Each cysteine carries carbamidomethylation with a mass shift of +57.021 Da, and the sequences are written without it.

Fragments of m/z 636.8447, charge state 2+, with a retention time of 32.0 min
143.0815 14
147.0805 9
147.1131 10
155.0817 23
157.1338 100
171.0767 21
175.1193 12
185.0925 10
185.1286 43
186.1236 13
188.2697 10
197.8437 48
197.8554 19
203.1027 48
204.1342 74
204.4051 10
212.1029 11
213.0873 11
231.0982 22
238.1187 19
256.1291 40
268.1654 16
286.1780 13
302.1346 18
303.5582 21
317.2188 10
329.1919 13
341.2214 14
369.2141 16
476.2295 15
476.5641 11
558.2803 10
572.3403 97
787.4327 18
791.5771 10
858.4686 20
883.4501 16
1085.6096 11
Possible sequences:
- ALTEASQPSAIGK	secure
Chemical formula: C54H93N15O20 | Calculated monoisotopic mass: 1271.6721 Da | Cleavages seen: 8 of 12 | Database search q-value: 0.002 | Protein's organism: Equus caballus | Precursor neutral mass: 1271.675 Da | Specificity: one end was not made by the enzyme | Stretches of unproven order: A1-L2, S6-Q7, P8-A10
Assigned peaks:
143.0815 14 ?
147.0805 9 ?
147.1131 10 y1
155.0817 23 ?
157.1338 100 a2
171.0767 21 ?
175.1193 12 ?
185.0925 10 internal PS
185.1286 43 b2
186.1236 13 y2-H2O
188.2697 10 ?
197.8437 48 ?
197.8554 19 ?
203.1027 48 internal TE-CO
204.1342 74 y2
204.4051 10 ?
212.1029 11 ?
213.0873 11 internal TE-H2O
231.0982 22 internal TE
238.1187 19 internal PSA-H2O
256.1291 40 internal PSA
268.1654 16 b3-H2O
286.1780 13 b3
302.1346 18 internal TEA
303.5582 21 ?
317.2188 10 y3
329.1919 13 ?
341.2214 14 ?
369.2141 16 internal PSAI
476.2295 15 ?
476.5641 11 ?
558.2803 10 ?
572.3403 97 y6
787.4327 18 y8
791.5771 10 ?
858.4686 20 y9
883.4501 16 ?
1085.6096 11 ?

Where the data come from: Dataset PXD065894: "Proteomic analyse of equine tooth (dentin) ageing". Taxonomy: Equus caballus. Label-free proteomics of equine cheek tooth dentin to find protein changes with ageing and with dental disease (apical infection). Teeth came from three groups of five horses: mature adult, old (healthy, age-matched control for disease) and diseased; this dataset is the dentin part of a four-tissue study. Conditions of this sample: material: dentin. Digested with trypsin. Acquisition was done on Q Exactive HF.